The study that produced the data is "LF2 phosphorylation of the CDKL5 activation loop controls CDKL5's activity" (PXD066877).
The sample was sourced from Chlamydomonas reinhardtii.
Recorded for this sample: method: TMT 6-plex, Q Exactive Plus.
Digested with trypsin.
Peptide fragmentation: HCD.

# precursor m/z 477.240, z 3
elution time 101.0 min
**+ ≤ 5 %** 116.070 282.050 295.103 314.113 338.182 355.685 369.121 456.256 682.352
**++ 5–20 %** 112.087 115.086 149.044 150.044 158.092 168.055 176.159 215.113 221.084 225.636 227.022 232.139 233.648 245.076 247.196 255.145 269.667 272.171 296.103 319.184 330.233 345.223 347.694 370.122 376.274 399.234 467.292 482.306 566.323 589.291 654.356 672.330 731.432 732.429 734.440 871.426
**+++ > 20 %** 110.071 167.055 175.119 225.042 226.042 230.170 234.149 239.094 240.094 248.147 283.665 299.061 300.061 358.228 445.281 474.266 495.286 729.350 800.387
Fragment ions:
- 110.071: H immonium
- 112.087: R-NH3 immonium
- 158.092: y1-NH3
- 175.119: y1
- 215.113: y2-NH3
- 230.170: tag ion
- 232.139: y2
- 248.147: b2^2
- 283.665: b3^2
- 319.184: b4^2
- 330.233: a1
- 345.223: y3
- 347.694: b5^2
- 358.228: b1
- 456.256: y4-H2O
- 467.292: a2
- 474.266: y4
- 495.286: b2
- 566.323: b3
- 589.291: y5
- 672.330: y6-CH4SO
- 729.350: y7-CH4SO
- 800.387: y8-CH4SO
- 871.426: y9-CH4SO
Possible peptides:
#1 [TMT6plex]-QHAAGM[Oxidation]DELGR, firm, 99%
Modified residues: a TMT 6/10/11-plex tag on the N-terminus and oxidation on M6; Chemical formula: C55[13C]4H97N18[15N]O20S; Theoretical neutral mass: 1428.6983 Da; Explained intensity: 45%; Bond coverage: 10 of 10; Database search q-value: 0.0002; Protein: Uncharacterized protein (CHLRE_02g103700v5, A0A2K3E2H5); Taxon: Chlamydomonas reinhardtii; Residues the ladder does not order: none